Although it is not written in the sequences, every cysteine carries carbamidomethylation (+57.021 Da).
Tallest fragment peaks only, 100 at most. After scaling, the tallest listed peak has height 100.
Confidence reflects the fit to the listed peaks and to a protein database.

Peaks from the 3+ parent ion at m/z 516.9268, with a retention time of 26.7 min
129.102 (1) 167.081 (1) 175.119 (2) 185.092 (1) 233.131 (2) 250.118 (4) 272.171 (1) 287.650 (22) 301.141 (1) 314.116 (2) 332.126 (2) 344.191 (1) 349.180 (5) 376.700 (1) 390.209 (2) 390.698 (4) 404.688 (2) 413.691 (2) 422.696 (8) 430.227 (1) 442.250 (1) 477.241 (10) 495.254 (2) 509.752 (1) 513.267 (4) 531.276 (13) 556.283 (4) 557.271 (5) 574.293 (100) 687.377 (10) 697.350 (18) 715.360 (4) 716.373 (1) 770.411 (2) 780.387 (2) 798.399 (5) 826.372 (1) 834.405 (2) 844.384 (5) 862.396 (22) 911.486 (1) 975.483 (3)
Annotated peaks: y1 at 175.119, y3 at 390.209, y4 at 477.241, y5 at 574.293, y5(2+) at 287.650, y6 at 687.377, y6(2+) at 344.191, y7 at 834.405, y9(2+) at 509.752, b4 at 430.227, b5 at 531.276, b7 at 715.360, b8 at 862.396, b9 at 975.483, y5-H2O at 556.283, y5-NH3 at 557.271, y7-CH4SO at 770.411, b5-H2O at 513.267, b7-H2O at 697.350, b7-H2O(2+) at 349.180, b8-CH4SO at 798.399, b8-H2O at 844.384, b8-H2O(2+) at 422.696, b9-CH4SO at 911.486, int PS-H2O at 167.081, int PS at 185.092, int PSM(ox)-H2O at 314.116, int PSM(ox) at 332.126
Proposed peptide: KAETTPSM(ox)IPSQSR (prob. 99%)
Mods: oxidation on M8 | Calculated monoisotopic mass: 1547.7614 Da | Mass error: -1.8 ppm | Matched intensity: 91% | Backbone bonds with an ion: 8 of 13 | From protein: CXADR-like membrane protein (CLMP, Q9H6B4) | Location: 355-368 | Species: Homo sapiens | Measured neutral mass: 1547.759 Da

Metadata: Sample organism: Homo sapiens. Fragmentation technique: HCD.